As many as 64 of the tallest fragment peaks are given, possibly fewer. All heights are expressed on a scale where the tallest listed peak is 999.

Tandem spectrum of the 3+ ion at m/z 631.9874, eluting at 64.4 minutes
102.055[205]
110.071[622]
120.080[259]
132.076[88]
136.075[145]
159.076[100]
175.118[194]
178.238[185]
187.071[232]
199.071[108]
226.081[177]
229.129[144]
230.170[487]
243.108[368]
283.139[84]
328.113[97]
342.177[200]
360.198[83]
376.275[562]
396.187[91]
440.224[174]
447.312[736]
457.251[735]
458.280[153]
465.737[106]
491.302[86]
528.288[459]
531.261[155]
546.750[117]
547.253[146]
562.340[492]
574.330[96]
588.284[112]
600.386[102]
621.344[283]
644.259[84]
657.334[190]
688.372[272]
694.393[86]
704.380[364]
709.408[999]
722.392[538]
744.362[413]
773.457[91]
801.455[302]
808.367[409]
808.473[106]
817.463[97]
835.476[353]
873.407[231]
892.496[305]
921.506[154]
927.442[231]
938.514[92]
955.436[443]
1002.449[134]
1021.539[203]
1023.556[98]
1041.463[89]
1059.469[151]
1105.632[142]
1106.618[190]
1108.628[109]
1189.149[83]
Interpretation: [+229.1629]-VEYTLGEESEAPGQR (0.99)
Molecular formula: C78[13C]4H129N20[15N]O30 | Backbone bonds with an ion: 12 of 14 | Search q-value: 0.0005 | Neutral mass: 1892.940 Da
Marked peaks: Imm-E 102.055; Imm-Y 136.075; y1 175.118; y4++ 229.129; cleaved tag 230.170; PGQ internal 283.139; y3 360.198; y4-NH3 440.224; y4 457.251; b2 458.280; y5 528.288; b3 621.344; y6 657.334; a4 694.393; b4-H2O 704.380; b4 722.392; y7 744.362; b5-H2O 817.463; b5 835.476; y8 873.407; b6 892.496; y9 1002.449; b7 1021.539; y10-H2O 1041.463; y10 1059.469

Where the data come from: Species of origin: Felis catus. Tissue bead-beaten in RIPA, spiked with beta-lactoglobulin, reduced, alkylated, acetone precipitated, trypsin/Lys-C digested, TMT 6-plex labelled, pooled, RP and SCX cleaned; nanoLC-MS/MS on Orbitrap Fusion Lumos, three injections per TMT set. Experimental condition: material: kidney cortex. Proteins were cut into peptides with trypsin. The peptides were measured on Orbitrap Fusion Lumos.